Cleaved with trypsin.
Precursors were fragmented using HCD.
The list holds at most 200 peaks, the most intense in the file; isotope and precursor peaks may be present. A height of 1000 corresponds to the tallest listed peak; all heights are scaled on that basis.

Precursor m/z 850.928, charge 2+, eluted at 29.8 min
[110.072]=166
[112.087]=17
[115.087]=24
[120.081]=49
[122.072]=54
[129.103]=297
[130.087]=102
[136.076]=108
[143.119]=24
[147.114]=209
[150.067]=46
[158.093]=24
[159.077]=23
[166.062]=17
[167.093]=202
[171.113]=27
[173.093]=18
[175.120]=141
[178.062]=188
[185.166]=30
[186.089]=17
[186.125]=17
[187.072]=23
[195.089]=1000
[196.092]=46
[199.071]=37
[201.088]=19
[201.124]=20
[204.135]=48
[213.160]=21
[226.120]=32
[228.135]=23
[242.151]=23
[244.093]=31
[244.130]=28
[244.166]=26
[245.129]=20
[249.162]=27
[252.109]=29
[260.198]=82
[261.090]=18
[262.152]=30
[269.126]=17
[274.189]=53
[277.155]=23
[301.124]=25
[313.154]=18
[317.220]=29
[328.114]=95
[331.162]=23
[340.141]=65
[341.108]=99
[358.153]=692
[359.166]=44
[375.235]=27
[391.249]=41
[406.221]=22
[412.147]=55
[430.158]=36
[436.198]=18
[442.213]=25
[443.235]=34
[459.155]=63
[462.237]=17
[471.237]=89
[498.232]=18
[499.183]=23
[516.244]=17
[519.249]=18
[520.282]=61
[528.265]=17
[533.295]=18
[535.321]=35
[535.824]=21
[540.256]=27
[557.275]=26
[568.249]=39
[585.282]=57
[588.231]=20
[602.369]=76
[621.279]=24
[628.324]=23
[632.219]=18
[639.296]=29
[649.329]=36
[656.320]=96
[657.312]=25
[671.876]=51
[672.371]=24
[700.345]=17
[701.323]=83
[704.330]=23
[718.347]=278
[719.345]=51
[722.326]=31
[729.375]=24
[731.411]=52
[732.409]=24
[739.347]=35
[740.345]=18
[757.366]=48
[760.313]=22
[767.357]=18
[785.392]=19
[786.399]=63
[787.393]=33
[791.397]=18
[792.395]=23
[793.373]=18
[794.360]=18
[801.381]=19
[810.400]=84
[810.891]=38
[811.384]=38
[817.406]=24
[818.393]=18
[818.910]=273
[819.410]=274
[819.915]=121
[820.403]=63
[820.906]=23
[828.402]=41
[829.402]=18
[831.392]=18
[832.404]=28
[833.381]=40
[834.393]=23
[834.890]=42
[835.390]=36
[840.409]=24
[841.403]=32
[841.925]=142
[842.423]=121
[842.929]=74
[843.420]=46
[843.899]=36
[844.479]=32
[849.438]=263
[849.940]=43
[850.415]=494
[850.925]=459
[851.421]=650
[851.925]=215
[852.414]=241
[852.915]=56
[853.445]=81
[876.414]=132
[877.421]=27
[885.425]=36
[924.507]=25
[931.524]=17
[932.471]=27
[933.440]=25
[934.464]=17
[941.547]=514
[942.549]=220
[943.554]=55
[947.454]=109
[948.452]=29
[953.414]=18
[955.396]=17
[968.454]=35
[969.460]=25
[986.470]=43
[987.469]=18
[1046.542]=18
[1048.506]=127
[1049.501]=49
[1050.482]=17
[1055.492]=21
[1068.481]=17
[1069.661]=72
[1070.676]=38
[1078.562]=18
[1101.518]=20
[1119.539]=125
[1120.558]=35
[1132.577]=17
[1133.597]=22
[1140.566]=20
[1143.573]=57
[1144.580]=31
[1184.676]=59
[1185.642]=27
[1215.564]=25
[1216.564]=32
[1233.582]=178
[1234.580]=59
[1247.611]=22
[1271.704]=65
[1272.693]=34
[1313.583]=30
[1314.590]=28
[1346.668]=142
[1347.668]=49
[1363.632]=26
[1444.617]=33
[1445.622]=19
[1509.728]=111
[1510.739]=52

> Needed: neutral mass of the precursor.
The value is 1699.841 Da, the product of (m/z − 1.00728) and 2.

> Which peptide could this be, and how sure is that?
EGGDASDKPLEGAVLSR [near certain]

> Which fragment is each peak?
112.087 [imm R-NH3]; 158.093 [y1-NH3]; 159.077 [a2]; 175.120 [y1]; 187.072 [b2]; 244.093 [b3]; 245.129 [y2-NH3]; 262.152 [y2]; 341.108 [b4-H2O]; 375.235 [y3]; 412.147 [b5-H2O]; 430.158 [b5]; 499.183 [b6-H2O]; 535.321 [y10++]; 535.824 [y10++ isotope]; 602.369 [y6]; 632.219 [b7]; 671.876 [y13++]; 672.371 [y13++ isotope]; 729.375 [y14++]; 731.411 [y7]; 732.409 [y7 isotope]; 760.313 [b8]; 786.399 [y16++]; 841.925 [precursor-H2O++]; 842.423 [precursor-H2O++ isotope]; 842.929 [precursor-H2O++ 2nd isotope]; 844.479 [y8]; 850.925 [precursor++]; 851.421 [precursor++ isotope]; 851.925 [precursor++ 2nd isotope]; 924.507 [y9-NH3]; 941.547 [y9]; 942.549 [y9 isotope]; 943.554 [y9 2nd isotope]; 953.414 [b10-NH3]; 1069.661 [y10]; 1184.676 [y11]; 1271.704 [y12]; 1509.728 [b16-NH3]; 1510.739 [b16-NH3 isotope]

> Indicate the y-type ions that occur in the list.
y1, y2, y3, y6, y7, y8, y9, y10, y11, y12, y13, y14 and y16.